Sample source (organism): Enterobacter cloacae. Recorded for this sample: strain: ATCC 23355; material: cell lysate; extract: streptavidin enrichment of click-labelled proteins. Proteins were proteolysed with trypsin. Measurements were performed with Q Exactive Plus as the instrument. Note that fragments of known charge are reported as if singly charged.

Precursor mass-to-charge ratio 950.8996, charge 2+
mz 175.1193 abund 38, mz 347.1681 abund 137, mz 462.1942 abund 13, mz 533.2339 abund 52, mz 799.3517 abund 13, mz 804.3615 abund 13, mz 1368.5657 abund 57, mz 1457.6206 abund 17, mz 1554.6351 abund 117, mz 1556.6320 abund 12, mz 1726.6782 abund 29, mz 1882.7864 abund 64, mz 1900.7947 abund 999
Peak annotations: y1 +R at 175.1193; y3 +GD at 347.1681; y4 +N(+0.98) at 462.1942; y5 +A at 533.2339; y7 +RD at 804.3615; y16++ at 799.3517; b14 at 1368.5657; b16 +AN(+0.98) at 1554.6351; b18 +GD at 1726.6782; parent at 1900.7947
Shortlist:
1) SSESGGSATFADRDAN(+0.98)GDR, probable, 90%
Modified residues: deamidation on N16; Chemical formula: C73H113N25O35; Calculated mass: 1899.7831 Da; Error: +0.8 ppm; Explained intensity: 94%; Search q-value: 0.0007; From protein: Maltoporin (lamB, A0AAW6S836); Residues: 171-189; Species: Enterobacter cloacae; Order not fixed by the main ion series: S1-E3, S4-D12, R13-D14, G17-D18